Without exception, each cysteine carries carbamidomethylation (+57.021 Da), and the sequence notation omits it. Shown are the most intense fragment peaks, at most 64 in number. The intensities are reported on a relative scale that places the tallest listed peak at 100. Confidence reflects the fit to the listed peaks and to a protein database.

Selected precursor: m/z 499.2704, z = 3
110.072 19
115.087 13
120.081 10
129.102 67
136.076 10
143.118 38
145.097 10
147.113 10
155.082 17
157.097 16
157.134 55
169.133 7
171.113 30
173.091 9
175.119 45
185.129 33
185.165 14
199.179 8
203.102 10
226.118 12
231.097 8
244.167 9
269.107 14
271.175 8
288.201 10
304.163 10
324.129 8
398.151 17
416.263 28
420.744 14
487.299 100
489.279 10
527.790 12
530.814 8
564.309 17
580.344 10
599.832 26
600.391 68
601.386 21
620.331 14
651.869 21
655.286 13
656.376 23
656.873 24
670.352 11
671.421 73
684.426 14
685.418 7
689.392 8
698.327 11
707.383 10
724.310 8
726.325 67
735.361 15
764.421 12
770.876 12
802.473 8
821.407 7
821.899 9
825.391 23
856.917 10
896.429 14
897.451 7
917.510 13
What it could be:
* MHELSGAVALAQLR (90%)
Formula: C64H110N20O19S; Monoisotopic mass: 1494.7977 Da; Precursor error: -5.5 ppm; Bond coverage: 10 of 13; Source protein: L-alanine:N-amidino-3-keto-scyllo-inosamine aminotransferase (FRAAL4640, Q0RGV4); Protein's organism: Frankia alni; Order not shown by the fragments: M1-H2, L4-G6
Assigned peaks: [(487.299, "y4"), (671.421, "y6"), (600.391, "y5"), (726.325, "b7"), (175.119, "y1"), (416.263, "y3"), (825.391, "b8"), (110.072, "imm(H)"), (398.151, "b3"), (896.429, "b9"), (269.107, "b2"), (655.286, "b6"), (698.327, "a7"), (288.201, "y2"), (271.175, "y2-17")]
Apparently also in the isolation window: GVVDAHDLSLNISR/3 at m/z 499.27, with b2 157.097, y4 489.279, y6 689.392, y7 802.473, y8 917.510

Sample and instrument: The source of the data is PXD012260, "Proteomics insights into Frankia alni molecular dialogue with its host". The sample comes from Frankia alni ACN14a. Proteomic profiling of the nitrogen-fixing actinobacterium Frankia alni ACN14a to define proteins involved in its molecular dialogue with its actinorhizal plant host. Sample conditions: strain: ACN14a. Proteolysis was carried out with trypsin. Spectra were acquired on Q Exactive.